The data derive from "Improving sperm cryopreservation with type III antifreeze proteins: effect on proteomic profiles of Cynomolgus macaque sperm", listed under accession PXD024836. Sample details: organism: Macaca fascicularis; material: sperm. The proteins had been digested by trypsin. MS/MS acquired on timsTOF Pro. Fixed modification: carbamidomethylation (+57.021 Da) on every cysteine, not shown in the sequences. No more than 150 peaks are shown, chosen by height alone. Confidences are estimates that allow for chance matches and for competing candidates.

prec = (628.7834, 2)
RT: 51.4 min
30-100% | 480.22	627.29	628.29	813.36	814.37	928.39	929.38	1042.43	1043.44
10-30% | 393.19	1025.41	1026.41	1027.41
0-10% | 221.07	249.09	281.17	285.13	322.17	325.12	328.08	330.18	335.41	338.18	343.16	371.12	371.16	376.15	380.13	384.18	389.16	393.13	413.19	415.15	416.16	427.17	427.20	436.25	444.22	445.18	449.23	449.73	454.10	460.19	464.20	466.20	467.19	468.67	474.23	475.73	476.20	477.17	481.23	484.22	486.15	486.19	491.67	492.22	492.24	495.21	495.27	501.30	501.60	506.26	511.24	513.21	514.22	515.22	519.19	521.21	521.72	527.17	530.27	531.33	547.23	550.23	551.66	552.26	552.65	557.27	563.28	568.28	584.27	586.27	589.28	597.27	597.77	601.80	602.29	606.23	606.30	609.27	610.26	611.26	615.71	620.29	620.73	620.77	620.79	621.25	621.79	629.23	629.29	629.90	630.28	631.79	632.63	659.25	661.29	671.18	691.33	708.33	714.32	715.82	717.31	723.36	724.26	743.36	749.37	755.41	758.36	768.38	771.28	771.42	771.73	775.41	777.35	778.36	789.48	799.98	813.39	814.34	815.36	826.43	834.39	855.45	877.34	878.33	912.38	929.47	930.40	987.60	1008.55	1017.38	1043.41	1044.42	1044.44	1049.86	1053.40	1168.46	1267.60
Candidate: TLNDWFSSMR
Reliability: 0.99
Competing matches: nothing close
Modifications: none
Formula: C55H81N15O17S
Calculated mass: 1255.5656 Da
Mass error: -10.6 ppm
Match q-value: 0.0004
Precursor neutral mass: 1255.552 Da
Order not shown by the fragments: T1-L2, W5-F6, S8-R10
Fragment annotation: int. LND 343.16 | y3 393.19 | int. NDW 416.16 | y4 480.22 | y8-NH3++ 513.21 | y8++ 521.72 | y5-H2O 609.27 | y5-NH3 610.26 | b6 777.35 | y6 813.36 | y6 isotope 814.37 | y6 2nd isotope 815.36 | y7 928.39 | y8-NH3 1025.41 | y8-NH3 isotope 1026.41 | y8-NH3 2nd isotope 1027.41 | y8 1042.43 | y8 isotope 1043.44 | y8 2nd isotope 1044.44